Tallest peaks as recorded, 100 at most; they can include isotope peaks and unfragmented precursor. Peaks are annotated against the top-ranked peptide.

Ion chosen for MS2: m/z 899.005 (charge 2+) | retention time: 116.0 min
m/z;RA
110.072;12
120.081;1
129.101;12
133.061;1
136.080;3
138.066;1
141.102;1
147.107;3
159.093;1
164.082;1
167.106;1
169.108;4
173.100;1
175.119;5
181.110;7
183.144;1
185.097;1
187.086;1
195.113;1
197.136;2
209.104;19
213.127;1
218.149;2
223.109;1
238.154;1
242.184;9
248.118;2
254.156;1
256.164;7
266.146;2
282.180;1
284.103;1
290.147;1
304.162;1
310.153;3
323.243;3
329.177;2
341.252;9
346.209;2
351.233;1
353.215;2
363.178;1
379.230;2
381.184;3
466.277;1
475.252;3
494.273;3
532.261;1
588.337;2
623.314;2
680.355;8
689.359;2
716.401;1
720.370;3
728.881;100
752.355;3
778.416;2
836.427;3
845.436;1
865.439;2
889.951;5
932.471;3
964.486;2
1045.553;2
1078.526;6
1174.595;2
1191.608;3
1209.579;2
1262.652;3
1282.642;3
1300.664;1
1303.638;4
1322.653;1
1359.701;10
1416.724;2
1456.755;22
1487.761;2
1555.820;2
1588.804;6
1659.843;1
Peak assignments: F immonium at 120.08, y1+ at 175.12, int. PP at 195.11, b2+ at 242.18, int. PAI at 282.18, y2+ at 290.15, b3-H2O+ at 323.24, b3+ at 341.25, y11-NH3++ at 623.31, y12++ at 680.36, y6+ at 689.36, y13-NH3++ at 720.37, y13++ at 728.88, y14++ at 778.42, y7+ at 836.43, y8+ at 964.49, y9+ at 1078.53, y10-NH3+ at 1174.60, y10+ at 1191.61, y11+ at 1262.65, y12+ at 1359.70, y13+ at 1456.76, y14+ at 1555.82
Interpretation: LKVPPAINQFSQALDR
ID confidence: 0.99
Competing matches: n/a
Modifications: none
Formula: C81H133N23O23
Calculated mass: 1795.9945 Da
Bond coverage: 11 of 15
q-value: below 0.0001
From protein: Large ribosomal subunit protein eL8 (RPL7A, P32429)
Protein's organism: Gallus gallus
Measured neutral mass: 1795.995 Da
Order taken from the database: L1-K2, S11-L14

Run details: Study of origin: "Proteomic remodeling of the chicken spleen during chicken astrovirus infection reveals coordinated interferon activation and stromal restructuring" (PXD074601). The sample originates from Gallus gallus. Spleen homogenized in SDS buffer, FASP digestion with trypsin/LysC after TCEP reduction and MMTS alkylation; nanoAcquity UPLC RP-18 160 min gradient, Q Exactive, data-dependent top-12 MS/MS, label-free quantification. The sample: strain: specific-pathogen-free White Leghorn; material: spleen; time: 4 days post-infection. Proteins were proteolysed with trypsin. Instrument | Q Exactive.